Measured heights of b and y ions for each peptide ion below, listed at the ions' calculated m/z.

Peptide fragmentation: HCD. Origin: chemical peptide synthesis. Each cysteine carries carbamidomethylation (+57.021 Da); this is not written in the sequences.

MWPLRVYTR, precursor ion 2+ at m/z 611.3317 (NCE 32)
-----
175.119	100 <y1+>
318.127	44 <b2+>
452.772	88 <y7++>
904.536	31 <y7+>
1047.544	20 <b8+>
-----

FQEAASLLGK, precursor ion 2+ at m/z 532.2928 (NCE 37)
-----
147.113	85 <y1+>
204.134	94 <y2+>
276.134	89 <b2+>
317.218	100 <y3+>
330.208	16 <y7++>
405.177	10 <b3+>
430.302	33 <y4+>
517.334	46 <y5+>
588.372	49 <y6+>
659.409	73 <y7+>
747.367	72 <b7+>
788.451	94 <y8+>
-----

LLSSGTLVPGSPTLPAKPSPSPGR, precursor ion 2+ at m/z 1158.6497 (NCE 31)
-----
175.119	1 <y1+>
227.175	2 <b2+>
314.207	1 <b3+>
329.193	1 <y3+>
458.261	3 <b5+>
513.278	3 <y5+>
559.309	7 <b6+>
600.310	2 <y6+>
652.870	2 <y13++>
672.393	6 <b7+>
697.363	17 <y7+>
771.461	9 <b8+>
773.423	21 <y16++>
822.957	6 <y17++>
825.458	2 <y8+>
879.499	1 <y18++>
896.495	1 <y9+>
930.023	2 <y19++>
993.548	19 <y10+>
994.557	5 <b21++>
1012.567	2 <b11+>
1106.632	2 <y11+>
1304.732	14 <y13+>
1391.764	3 <y14+>
1448.786	4 <y15+>
1545.838	100 <y16+>
1644.907	8 <y17+>
1757.991	2 <y18+>
-----

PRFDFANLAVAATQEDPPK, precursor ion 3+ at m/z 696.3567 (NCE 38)
-----
147.113	7 <y1+>
171.113	6 <y3++>
244.166	23 <y2+>
254.161	3 <b2+>
258.632	1 <b4++>
332.166	2 <b5++>
341.218	100 <y3+>
367.685	3 <b6++>
424.706	19 <b7++>
456.245	3 <y4+>
481.248	9 <b8++>
516.257	9 <b4+>
516.767	3 <b9++>
585.288	3 <y5+>
663.325	6 <b5+>
713.346	3 <y6+>
734.362	13 <b6+>
814.394	7 <y7+>
848.405	55 <b7+>
885.431	9 <y8+>
956.468	11 <y9+>
961.489	9 <b8+>
1032.526	18 <b9+>
1055.537	5 <y10+>
1126.574	3 <y11+>
1131.595	2 <b10+>
1202.632	1 <b11+>
-----

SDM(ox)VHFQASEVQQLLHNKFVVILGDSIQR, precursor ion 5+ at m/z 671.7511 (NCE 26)
-----
175.119	4 <y1+>
203.066	10 <b2+>
208.634	1 <y3++>
252.150	1 <y4++>
303.178	6 <y2+>
309.664	1 <y5++>
350.102	4 <b3+>
367.152	2 <b6++>
394.717	12 <y7++>
416.262	5 <y3+>
431.182	6 <b7++>
449.170	2 <b4+>
451.259	5 <y8++>
466.700	7 <b8++>
500.793	1 <y9++>
503.294	16 <y4+>
510.216	3 <b9++>
574.737	6 <b10++>
586.229	3 <b5+>
618.321	19 <y5+>
624.272	3 <b11++>
675.342	100 <y6+>
688.301	3 <b12++>
703.678	1 <b18+++>
752.330	2 <b13++>
785.723	7 <b20+++>
788.426	43 <y7+>
808.452	4 <y21+++>
818.746	9 <b21+++>
832.131	3 <y22+++>
856.441	9 <b22+++>
861.356	2 <b7+>
901.510	15 <y8+>
932.393	3 <b8+>
1000.579	4 <y9+>
1148.468	3 <b10+>
1247.536	2 <b11+>
-----

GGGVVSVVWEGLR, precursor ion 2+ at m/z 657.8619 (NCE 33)
-----
115.050	2 <b2+>
172.072	19 <b3+>
175.119	13 <y1+>
271.140	91 <b4+>
288.203	2 <y2+>
345.224	31 <y3+>
370.208	15 <b5+>
380.211	1 <y6++>
429.745	1 <y7++>
457.241	9 <b6+>
473.261	1 <y8++>
474.267	14 <y4+>
522.795	1 <y9++>
556.309	3 <b7+>
572.330	1 <y10++>
655.377	1 <b8+>
660.346	43 <y5+>
759.415	64 <y6+>
841.457	1 <b9+>
858.483	28 <y7+>
945.515	100 <y8+>
970.499	1 <b10+>
1044.584	61 <y9+>
1143.652	1 <y10+>
1200.674	1 <y11+>
-----

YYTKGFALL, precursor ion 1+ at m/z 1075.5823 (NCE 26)
-----
245.186	7 <y2+>
327.134	9 <b2+>
428.182	13 <b3+>
556.277	12 <b4+>
648.408	21 <y6+>
749.456	20 <y7+>
760.366	38 <b6+>
831.404	63 <b7+>
944.488	100 <b8+>
-----

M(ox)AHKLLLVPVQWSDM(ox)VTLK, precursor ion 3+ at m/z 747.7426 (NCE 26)
-----
147.113	12 <y1+>
361.245	9 <y3+>
412.247	13 <b7++>
461.781	34 <b8++>
498.247	7 <y8++>
510.307	27 <b9++>
559.841	18 <b10++>
562.276	9 <y9++>
623.871	13 <b11++>
660.337	90 <y11++>
722.375	17 <y6+>
809.407	39 <y7+>
823.486	19 <b7+>
922.554	100 <b8+>
991.516	47 <b17++>
995.487	69 <y8+>
1123.545	31 <y9+>
1222.614	7 <y10+>
1319.666	23 <y11+>
-----

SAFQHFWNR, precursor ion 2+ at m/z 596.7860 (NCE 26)
-----
159.076	10 <b2+>
175.119	11 <y1+>
289.162	13 <y2+>
306.145	17 <b3+>
380.188	23 <y5++>
434.203	11 <b4+>
444.217	18 <y6++>
475.241	39 <y3+>
517.751	90 <y7++>
553.270	19 <y8++>
571.262	27 <b5+>
622.310	68 <y4+>
718.331	22 <b6+>
759.369	100 <y5+>
887.427	36 <y6+>
904.410	9 <b7+>
1018.453	10 <b8+>
1034.495	16 <y7+>
-----